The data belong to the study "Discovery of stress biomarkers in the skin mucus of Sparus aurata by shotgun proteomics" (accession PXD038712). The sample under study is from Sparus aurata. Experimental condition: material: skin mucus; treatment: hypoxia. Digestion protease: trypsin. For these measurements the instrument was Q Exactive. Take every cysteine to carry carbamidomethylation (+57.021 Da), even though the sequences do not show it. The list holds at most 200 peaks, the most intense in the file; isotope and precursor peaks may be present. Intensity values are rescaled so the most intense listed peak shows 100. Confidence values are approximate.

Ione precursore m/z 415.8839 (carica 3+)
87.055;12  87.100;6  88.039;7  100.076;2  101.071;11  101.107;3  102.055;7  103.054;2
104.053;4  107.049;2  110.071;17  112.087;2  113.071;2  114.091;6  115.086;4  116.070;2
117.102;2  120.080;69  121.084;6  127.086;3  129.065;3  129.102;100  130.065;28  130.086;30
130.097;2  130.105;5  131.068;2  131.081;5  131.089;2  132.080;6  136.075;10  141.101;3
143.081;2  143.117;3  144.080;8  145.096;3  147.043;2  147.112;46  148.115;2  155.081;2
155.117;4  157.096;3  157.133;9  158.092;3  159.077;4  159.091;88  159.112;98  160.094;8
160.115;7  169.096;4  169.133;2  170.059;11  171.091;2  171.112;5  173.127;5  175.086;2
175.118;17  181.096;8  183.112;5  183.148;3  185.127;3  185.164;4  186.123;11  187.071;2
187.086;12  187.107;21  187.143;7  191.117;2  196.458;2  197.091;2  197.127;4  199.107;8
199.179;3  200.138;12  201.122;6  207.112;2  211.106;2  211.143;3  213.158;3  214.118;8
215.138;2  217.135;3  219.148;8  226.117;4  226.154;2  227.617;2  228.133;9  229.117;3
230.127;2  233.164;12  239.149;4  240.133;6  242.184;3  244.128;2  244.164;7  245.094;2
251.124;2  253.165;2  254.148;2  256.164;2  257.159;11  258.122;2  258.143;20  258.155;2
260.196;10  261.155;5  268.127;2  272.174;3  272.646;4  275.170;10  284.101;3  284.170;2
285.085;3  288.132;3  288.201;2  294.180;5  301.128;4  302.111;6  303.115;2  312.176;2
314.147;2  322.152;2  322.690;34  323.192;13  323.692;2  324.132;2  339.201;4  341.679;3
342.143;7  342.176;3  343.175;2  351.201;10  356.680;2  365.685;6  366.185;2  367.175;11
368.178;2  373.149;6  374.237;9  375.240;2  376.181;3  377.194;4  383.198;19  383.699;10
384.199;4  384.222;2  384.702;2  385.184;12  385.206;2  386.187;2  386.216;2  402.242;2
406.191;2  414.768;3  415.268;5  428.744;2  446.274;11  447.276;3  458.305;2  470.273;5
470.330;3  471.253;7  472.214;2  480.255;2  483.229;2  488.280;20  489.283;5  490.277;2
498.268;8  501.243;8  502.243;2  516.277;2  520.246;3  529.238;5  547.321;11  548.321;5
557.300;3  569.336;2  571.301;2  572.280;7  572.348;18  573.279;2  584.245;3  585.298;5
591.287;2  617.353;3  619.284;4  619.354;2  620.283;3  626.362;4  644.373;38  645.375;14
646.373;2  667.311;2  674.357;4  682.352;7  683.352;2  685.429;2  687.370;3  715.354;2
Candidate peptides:
1) AKWDAWNVQK, probability 99%
Modifications: none; Chemical formula: C58H84N16O15; Calculated monoisotopic mass: 1244.6302 Da; Error: -0.3 ppm; Intensity explained: 31%; Bonds covered: 8 of 9; Observed mass: 1244.630 Da; Residues whose order the peaks leave open: A1-K2
Identified fragments:
87.055	imm. N
88.039	imm. D
101.071	imm. Q
101.107	imm. K
129.102	y1-H2O
130.086	y1-NH3
147.112	y1
148.115	y1 13C
159.091	imm. W
160.094	imm. W 13C
183.112	b2-NH3
200.138	b2
251.124	b4(2+)
257.159	y2-H2O
258.143	y2-NH3
275.170	y2
342.176	internal NVQ
373.149	internal WDA
374.237	y3
375.240	y3 13C
386.216	b3
470.273	y4-H2O
471.253	y4-NH3
483.229	b4-H2O
488.280	y4
489.283	y4 13C
501.243	b4
502.243	b4 13C
572.280	b5
573.279	b5 13C
674.357	y5